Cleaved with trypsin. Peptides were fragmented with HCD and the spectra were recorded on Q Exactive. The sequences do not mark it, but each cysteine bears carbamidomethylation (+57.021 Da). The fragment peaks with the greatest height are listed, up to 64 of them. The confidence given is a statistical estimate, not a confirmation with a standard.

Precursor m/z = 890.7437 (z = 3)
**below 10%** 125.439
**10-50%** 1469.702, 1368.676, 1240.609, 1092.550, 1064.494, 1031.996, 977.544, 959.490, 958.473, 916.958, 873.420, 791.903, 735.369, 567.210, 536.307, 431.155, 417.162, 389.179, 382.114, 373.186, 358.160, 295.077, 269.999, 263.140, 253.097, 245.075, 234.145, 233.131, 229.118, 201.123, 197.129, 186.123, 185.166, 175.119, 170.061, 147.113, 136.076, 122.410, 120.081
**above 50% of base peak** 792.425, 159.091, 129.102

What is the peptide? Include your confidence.
1. IDEWM[Oxidation]M[Oxidation]SYLTEFDGKPFQSVSK | 99%

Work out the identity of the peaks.
147.113: y(1)
234.145: y(2)
792.425: y(7)
977.544: y(9)
1368.676: y(12)
735.369: y(13)++
791.903: y(14)++
916.958: y(16)++
229.118: b(2)
358.160: b(3)
129.102: y(1)-H2O
201.123: a(2)
186.123: internal GK
245.075: internal DE
295.077: internal M[Oxidation]M[Oxidation]
373.186: internal PFQ
431.155: internal DEW
120.081: immonium F
136.076: immonium Y
159.091: immonium W

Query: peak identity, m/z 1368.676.
m/z: 1368.676 | Ion: y(12) | Description: the last 12 residues (EFDGKPFQSVSK), charge 1+

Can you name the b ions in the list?
b2 and b3.

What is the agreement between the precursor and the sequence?
The mass error is +2.4 ppm, as the calculated m/z is 890.7416.